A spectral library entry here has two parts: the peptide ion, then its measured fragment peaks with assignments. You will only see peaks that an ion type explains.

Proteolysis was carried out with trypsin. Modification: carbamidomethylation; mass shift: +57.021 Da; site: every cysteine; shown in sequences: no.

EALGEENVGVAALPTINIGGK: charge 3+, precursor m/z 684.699
244.090 2 int(EN)
296.155 2 b3-H2O
353.180 2 b4-H2O
400.232 11 y8++
471.258 2 y5-NH3
482.222 7 b5-H2O
488.274 15 y5
539.316 11 int(PTINI)
601.367 9 y6
629.272 4 b6
702.411 14 y7
725.302 4 b7-H2O
743.319 8 b7
782.433 4 y8-NH3
799.463 100 y8
824.374 2 b8-H2O
842.384 4 b8
899.419 12 b9
912.553 10 y9
917.993 2 y19-NH3++
966.549 2 y10-NH3
980.457 6 b10-H2O
998.464 25 b10
1052.509 2 b11-NH3
1069.506 22 b11
Match confidence: 99%

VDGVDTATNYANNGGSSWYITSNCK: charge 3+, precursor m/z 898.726
286.113 6 int(NNG)
307.138 11 y2
421.179 19 y3
443.203 7 y7++
486.218 12 b5
508.210 59 y4
609.258 100 y5
651.789 5 y11++
652.290 5 y11++ isotope
658.303 32 b7
680.300 20 y12++
722.343 73 y6
741.338 11 b8-H2O
829.869 8 y15++
873.397 15 b9
885.416 61 y7
1019.422 6 b10-NH3
1036.459 10 b10
1054.457 5 y19++
1071.497 8 y8
1162.514 6 y21++
1335.567 6 b13
1587.675 31 y14
1791.740 27 b18-H2O
1809.753 21 b18
1972.833 20 b19
Match confidence: 99%

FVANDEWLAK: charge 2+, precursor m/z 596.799
301.113 2 int(AND)
318.180 4 b3
331.231 9 y3
432.223 3 b4
517.307 13 y4
545.199 6 int(NDEW)
628.339 5 y5-H2O
646.345 5 y5
676.291 3 b6
761.379 16 y6
875.421 31 y7
946.460 100 y8
958.435 3 b8-NH3
1045.535 8 y9
Match confidence: 99%

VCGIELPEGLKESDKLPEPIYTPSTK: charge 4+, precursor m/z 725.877
232.108 3 a2
317.124 4 b3
331.141 4 int(CGI)
397.205 2 int(LPEG)
432.239 4 y4
531.254 1 a5
533.284 3 y5
559.246 3 b5
623.342 1 y11++
672.341 4 b6
696.348 10 y6
809.446 2 y7
875.944 2 b16-H2O++
884.958 3 b16++
906.488 17 y8
933.475 11 b17++
998.001 1 b18++
1115.081 3 y20++
1132.585 5 y10
1133.594 7 y10 isotope
2229.156 18 y20
2342.236 10 y21
2471.281 23 y22
2584.372 10 y23
2641.385 58 y24
2801.411 65 y25
2900.482 100 precursor
Match confidence: 99%

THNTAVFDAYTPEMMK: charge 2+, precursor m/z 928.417
239.118 2 b2
278.152 2 y2
353.149 3 b3
454.201 5 b4
470.216 1 b9-H2O++
489.180 1 int(PEMM)
507.227 3 b5-H2O
525.237 10 b5
624.303 6 b6
635.285 10 y5
736.324 5 y6
753.371 1 b7-H2O
771.377 2 b7
919.886 1 precursor-NH3++
970.442 2 y8
1855.826 100 precursor
Match confidence: 99%